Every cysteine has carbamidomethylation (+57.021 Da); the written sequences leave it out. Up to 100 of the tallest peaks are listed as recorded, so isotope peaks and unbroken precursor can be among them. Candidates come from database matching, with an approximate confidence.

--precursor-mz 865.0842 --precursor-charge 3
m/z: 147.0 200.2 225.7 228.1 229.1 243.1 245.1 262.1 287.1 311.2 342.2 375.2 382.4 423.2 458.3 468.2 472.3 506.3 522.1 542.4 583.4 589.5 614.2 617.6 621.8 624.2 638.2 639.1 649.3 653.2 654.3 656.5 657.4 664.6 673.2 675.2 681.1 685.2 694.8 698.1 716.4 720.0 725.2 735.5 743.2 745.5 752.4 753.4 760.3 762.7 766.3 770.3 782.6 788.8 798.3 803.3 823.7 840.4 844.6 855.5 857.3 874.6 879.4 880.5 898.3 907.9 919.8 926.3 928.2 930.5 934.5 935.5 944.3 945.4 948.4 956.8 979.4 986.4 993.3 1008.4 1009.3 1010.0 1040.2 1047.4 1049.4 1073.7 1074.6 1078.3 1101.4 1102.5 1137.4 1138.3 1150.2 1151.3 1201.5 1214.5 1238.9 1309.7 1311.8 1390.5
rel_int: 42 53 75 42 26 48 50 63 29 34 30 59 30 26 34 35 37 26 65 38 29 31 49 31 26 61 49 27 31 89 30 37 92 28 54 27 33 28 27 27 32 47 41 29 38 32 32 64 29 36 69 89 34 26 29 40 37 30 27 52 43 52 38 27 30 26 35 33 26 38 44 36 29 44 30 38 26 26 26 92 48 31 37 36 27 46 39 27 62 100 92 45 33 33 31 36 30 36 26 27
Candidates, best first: {"NLTEQAISDEINQEELLM[Oxidation]MLDK": "60%", "NLTEQAISDEINQEELLMM[Oxidation]LDK": "40%"}
From protein: TRAP transporter, 4TM/12TM fusion protein (HMPREF0389_00702, D6GPS9)
Position in protein: 11-32
Measured neutral mass: 2592.231 Da
Marked peaks for the leading candidate:
m/z 1137.4: y9
m/z 1008.4: y8
m/z 770.3: b7
m/z 653.2: y5
m/z 766.3: y6
m/z 262.1: y2
m/z 1101.4: b10
m/z 375.2: y3
m/z 1009.3: y8 13C
m/z 1138.3: y9 13C
m/z 147.0: y1
m/z 228.1: b2
m/z 879.4: y7
m/z 1214.5: b11
m/z 654.3: y5 13C
m/z 840.4: b8-NH3
m/z 664.6: b12++
m/z 880.5: y7 13C
m/z 506.3: y4

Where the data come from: Organism(s): Filifactor alocis. Sample details: material: cells; medium: fastidious anaerobe agar; time: 3 days; extract: tryptic digest (PreOmics iST). enzyme=trypsin. Acquired on Orbitrap Fusion with HCD. Fragment tolerance: 0.5 m/z.